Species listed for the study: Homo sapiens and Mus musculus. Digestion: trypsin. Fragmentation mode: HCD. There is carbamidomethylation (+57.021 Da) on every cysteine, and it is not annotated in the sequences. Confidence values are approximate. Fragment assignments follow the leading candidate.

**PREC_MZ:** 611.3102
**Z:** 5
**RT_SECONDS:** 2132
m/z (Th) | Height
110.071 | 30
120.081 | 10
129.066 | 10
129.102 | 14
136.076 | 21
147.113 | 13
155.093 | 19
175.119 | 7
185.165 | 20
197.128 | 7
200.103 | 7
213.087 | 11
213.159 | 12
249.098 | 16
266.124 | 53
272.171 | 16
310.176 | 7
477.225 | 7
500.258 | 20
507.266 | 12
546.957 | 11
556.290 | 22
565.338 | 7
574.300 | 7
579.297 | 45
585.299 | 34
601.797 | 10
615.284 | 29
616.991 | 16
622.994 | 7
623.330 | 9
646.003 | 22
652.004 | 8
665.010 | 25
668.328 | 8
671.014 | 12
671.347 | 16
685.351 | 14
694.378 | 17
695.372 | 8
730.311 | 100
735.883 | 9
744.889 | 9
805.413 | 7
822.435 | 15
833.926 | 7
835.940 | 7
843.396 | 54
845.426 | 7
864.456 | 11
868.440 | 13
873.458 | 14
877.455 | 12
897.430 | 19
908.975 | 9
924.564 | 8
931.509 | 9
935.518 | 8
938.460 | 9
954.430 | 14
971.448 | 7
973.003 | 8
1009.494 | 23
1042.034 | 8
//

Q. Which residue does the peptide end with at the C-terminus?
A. Residue: arginine (R).

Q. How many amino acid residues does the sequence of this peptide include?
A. Residues: 27.

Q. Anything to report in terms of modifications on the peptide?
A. Negative.

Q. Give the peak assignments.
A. 175.119 -> y1; 272.171 -> y2; 500.258 -> y4; 615.284 -> y5; 730.311 -> y6; 843.396 -> y7; 971.448 -> y8; 266.124 -> b2; 507.266 -> b13^3+; 833.926 -> b14^2+; 556.290 -> b14^3+; 877.455 -> b15^2+; 585.299 -> b15^3+; 622.994 -> b16^3+; 652.004 -> b17^3+; 671.014 -> b18^3+; 954.430 -> y8-NH3; 477.225 -> y8-H2O^2+; 249.098 -> b2-NH3; 868.440 -> b15-H2O^2+; 129.066 -> internal-GA; 200.103 -> internal-AQ; 110.071 -> immonium H; 120.081 -> immonium F; 623.330 -> b16^3+ isotope; 671.347 -> b18^3+ isotope

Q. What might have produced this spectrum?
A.
1) HQPPPIRNLHQSNFSLSGAQIDDNNPR	0.99

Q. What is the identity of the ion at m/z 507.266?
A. m/z 507.266 is labelled b13^3+, which refers to the first 13 residues (HQPPPIRNLHQSN), charge 3+.

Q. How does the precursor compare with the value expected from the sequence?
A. Against the calculated m/z of 611.3077, the error is +4.0 ppm.